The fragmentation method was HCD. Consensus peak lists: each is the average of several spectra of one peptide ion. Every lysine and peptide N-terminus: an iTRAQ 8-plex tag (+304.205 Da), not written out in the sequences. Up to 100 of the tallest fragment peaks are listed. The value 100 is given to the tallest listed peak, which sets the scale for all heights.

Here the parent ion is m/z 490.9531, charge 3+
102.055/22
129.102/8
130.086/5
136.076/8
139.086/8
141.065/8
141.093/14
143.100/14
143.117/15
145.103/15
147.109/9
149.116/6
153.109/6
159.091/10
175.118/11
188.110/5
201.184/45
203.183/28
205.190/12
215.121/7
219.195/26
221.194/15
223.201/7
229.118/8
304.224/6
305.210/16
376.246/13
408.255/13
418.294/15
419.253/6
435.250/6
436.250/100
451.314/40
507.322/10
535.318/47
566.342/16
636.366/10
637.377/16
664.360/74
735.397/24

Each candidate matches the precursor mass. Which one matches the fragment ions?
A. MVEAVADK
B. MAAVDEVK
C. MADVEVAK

A, sequence MVEAVADK. Per candidate, the matched b and y ions number 7 for A, 2 for B and 2 for C.

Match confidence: firm, 99%
Ions assigned:
436.250 → b1+
664.360 → b3+
535.318 → b2+
451.314 → y1+
735.397 → b4+
102.055 → immonium E
637.377 → y3+
305.210 → cleaved tag
566.342 → y2+
408.255 → a1+
636.366 → a3+
507.322 → a2+
229.118 → internal VE